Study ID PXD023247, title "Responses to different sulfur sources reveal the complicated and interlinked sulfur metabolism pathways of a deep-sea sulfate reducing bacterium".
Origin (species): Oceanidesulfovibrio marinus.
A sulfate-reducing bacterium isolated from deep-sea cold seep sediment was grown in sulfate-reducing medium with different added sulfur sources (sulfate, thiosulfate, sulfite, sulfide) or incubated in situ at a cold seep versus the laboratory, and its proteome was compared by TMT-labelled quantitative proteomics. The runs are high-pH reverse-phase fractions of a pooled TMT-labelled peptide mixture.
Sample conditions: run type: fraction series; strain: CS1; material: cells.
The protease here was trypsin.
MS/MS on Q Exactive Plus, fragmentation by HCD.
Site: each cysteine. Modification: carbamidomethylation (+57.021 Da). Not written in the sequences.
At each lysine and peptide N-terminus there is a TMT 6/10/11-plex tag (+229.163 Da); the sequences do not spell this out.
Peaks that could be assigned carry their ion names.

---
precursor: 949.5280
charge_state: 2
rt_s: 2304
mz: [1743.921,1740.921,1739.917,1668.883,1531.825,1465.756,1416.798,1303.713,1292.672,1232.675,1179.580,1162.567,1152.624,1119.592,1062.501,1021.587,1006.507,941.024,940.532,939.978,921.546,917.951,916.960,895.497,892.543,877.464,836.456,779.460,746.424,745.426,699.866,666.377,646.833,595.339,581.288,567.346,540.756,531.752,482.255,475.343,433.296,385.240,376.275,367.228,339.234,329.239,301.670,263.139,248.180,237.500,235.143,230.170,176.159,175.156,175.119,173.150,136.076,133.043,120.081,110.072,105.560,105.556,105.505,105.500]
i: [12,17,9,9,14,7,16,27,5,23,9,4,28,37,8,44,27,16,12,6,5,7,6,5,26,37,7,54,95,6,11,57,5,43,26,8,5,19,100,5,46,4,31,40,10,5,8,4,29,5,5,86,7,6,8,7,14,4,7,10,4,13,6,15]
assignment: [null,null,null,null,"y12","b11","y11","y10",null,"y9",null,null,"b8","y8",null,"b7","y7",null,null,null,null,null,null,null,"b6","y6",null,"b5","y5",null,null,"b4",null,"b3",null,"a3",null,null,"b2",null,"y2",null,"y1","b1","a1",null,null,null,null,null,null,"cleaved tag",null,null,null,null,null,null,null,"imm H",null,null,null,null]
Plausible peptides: {"HDIAILEMPSEGK": "99%"}
Modifications: only the fixed ones
Mass error: +1.6 ppm
Source protein: Trypsin-like peptidase domain-containing protein (DQK91_21055, A0A6P1ZCA3)
Taxon: Oceanidesulfovibrio marinus